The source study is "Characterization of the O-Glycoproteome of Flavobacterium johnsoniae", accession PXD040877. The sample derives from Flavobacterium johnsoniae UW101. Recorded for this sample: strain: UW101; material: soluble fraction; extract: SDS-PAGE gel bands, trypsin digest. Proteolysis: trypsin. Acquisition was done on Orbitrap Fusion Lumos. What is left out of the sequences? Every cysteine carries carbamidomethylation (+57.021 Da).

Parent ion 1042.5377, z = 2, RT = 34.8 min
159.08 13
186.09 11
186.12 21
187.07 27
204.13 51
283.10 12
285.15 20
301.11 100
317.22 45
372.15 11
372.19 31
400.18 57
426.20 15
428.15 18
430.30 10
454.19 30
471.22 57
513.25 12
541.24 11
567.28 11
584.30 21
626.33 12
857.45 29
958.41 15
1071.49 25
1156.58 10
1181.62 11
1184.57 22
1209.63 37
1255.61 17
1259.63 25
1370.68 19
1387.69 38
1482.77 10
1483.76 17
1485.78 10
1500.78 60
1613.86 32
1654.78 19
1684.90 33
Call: DANVAILQNNRW(ox)NEILGK (confidence 0.70)
Fragment annotation:
  159.08 a2
  186.09 internal AN
  186.12 y2-H2O
  187.07 b2
  204.13 y2
  283.10 b3-H2O
  285.15 internal ANV
  301.11 b3
  317.22 y3
  372.19 a4
  400.18 b4
  430.30 y4
  454.19 b5-NH3
  471.22 b5
  513.25 internal QNNR
  567.28 b6-NH3
  584.30 b6
  857.45 y7-H2O
  1181.62 a11
  1209.63 b11
  1259.63 y10
  1370.68 y11-NH3
  1387.69 y11
  1482.77 y12-H2O
  1483.76 y12-NH3
  1500.78 y12
  1613.86 y13
  1654.78 b14
  1684.90 y14